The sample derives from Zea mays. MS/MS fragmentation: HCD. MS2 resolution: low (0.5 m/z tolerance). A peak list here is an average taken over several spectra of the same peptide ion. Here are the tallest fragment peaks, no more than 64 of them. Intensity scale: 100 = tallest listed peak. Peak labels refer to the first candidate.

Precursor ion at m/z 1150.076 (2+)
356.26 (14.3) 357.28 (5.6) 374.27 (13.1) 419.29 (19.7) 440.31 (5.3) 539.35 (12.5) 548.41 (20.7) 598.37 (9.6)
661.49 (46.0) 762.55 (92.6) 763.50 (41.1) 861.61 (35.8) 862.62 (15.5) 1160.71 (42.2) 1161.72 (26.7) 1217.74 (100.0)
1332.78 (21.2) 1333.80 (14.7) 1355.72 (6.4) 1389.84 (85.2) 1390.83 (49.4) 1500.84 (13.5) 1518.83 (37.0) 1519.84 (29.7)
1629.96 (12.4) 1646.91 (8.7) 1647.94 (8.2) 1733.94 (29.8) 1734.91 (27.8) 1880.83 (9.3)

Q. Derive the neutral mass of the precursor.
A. Neutral mass = 2 × (m/z − 1.00728) = 2298.137 Da.

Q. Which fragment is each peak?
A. 419.29 b4; 548.41 b5-H2O; 661.49 y7; 762.55 y8; 763.50 y8 isotope; 861.61 y9; 862.62 y9 isotope; 1160.71 y12; 1161.72 y12 isotope; 1217.74 y13; 1332.78 y14; 1333.80 y14 isotope; 1389.84 y15; 1390.83 y15 isotope; 1500.84 y16-H2O; 1518.83 y16; 1519.84 y16 isotope; 1629.96 y17-NH3; 1646.91 y17; 1647.94 y17 isotope; 1733.94 y18; 1734.91 y18 isotope; 1880.83 y19

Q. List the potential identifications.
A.
1. GTIFFSQEGDGPTTVTGSISGLK: high, 99%

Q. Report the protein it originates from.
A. Superoxide dismutase [Cu-Zn] 2 (SODCC.1, P11428), residues 15 to 37.

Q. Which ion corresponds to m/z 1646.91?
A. m/z 1646.91 is labelled y17, which refers to the last 17 residues (QEGDGPTTVTGSISGLK), charge 1+.

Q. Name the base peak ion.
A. The peak at m/z 1217.74 belongs to y13, i.e. the last 13 residues (GPTTVTGSISGLK), charge 1+.